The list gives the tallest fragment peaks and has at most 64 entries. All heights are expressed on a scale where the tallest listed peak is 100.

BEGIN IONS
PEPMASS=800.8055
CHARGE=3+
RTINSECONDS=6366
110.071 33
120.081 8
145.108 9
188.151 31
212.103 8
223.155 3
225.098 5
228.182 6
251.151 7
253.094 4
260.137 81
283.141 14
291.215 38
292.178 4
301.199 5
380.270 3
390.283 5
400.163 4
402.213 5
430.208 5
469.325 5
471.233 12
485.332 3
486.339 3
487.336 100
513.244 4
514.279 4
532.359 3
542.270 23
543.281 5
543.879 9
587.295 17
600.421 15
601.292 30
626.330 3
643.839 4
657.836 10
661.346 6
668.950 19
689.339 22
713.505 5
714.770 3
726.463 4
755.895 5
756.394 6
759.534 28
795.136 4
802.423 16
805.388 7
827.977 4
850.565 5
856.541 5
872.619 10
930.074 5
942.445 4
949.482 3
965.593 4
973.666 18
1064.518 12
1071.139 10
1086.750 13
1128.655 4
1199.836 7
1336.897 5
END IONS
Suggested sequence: [+144.1021]-DPNAFLFDHLLTLK[+144.1021]PVK[+144.1021]
Confidence: firm
Monoisotopic mass: 2399.3942 Da
Mass error: +0.2 ppm
Bond coverage: 15 of 16
Interpreted peaks: 110.071 (immonium H), 120.081 (immonium F), 145.108 (tag ion), 212.103 (internal PN), 223.155 (internal HL-CO), 225.098 (internal DH-CO), 251.151 (internal HL), 253.094 (internal DH), 260.137 (b1), 283.141 (internal PNA), 291.215 (y1), 380.270 (y4 2+), 390.283 (y2), 400.163 (internal FDH), 430.208 (internal PNAF), 469.325 (y3-H2O), 471.233 (b3), 487.336 (y3), 513.244 (internal LFDH), 542.270 (b4), 543.879 (y7 2+), 600.421 (y8 2+), 601.292 (b9 2+), 657.836 (b10 2+), 661.346 (a5), 668.950 (y9 2+), 689.339 (b5), 726.463 (y10 2+), 755.895 (b12-H2O 2+), 756.394 (b12-NH3 2+), 759.534 (y4), 795.136 (p-NH3 3+), 802.423 (b6), 856.541 (y12 2+), 872.619 (y5), 930.074 (y13 2+), 965.593 (y14 2+), 973.666 (y6), 1064.518 (b8), 1071.139 (y16 2+), 1086.750 (y7), 1199.836 (y8), 1336.897 (y9)

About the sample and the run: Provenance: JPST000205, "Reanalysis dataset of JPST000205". The sample was taken from Homo sapiens. Sample details: strain: HCT116; material: cells; health: colorectal cancer; itraq mix: metastatic clone (116, 117) vs non-metastatic parent clone (114, 115). The peptides result from digestion with trypsin. Data acquired on LTQ Orbitrap Velos.